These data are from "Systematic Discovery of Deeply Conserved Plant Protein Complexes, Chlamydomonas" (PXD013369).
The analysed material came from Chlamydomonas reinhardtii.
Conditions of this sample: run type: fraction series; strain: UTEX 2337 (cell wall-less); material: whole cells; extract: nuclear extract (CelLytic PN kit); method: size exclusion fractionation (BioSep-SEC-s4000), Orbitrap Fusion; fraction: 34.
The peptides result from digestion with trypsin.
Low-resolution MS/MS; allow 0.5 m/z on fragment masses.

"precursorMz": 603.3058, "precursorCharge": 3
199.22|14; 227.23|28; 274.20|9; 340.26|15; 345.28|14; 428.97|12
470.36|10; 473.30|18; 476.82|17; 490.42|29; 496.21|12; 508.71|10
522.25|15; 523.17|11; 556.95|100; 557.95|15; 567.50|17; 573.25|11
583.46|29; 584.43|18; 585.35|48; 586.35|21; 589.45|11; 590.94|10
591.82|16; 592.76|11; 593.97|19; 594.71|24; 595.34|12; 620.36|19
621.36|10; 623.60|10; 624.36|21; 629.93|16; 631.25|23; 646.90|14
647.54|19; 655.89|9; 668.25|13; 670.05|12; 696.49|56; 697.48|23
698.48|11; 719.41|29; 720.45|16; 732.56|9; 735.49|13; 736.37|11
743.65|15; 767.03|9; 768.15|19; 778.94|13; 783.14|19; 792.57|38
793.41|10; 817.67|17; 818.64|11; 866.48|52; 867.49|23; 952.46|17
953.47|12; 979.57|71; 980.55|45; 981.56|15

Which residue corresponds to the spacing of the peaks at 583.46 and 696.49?
The gap equals 113.03 and corresponds to leucine or isoleucine (L/I), which has a residue mass of 113.08.

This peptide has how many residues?
Its length is 15 residues.

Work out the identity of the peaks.
m/z 274.20: y2
m/z 345.28: y3
m/z 473.30: y4
m/z 620.36: y5
m/z 735.49: y6
m/z 792.57: y7
m/z 952.46: y8
m/z 476.82: y8++
m/z 556.95: y9++
m/z 670.05: y11++
m/z 470.36: b4
m/z 583.46: b5
m/z 696.49: b6
m/z 428.97: b7++
m/z 508.71: b8++
m/z 594.71: b10++
m/z 668.25: b11++
m/z 732.56: b12++
m/z 768.15: b13++
m/z 817.67: b14++
m/z 621.36: y5 13C
m/z 697.48: b6 13C
m/z 793.41: y7 13C
m/z 953.47: y8 13C

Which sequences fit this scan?
KIDLLIC(cam)C(cam)GDFQAVR
Posterior probability: 99%
Other possibilities: none

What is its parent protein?
Lariat debranching enzyme C-terminal domain-containing protein (CHLRE_02g146950v5, A0A2K3E3P4), residues 34 to 48.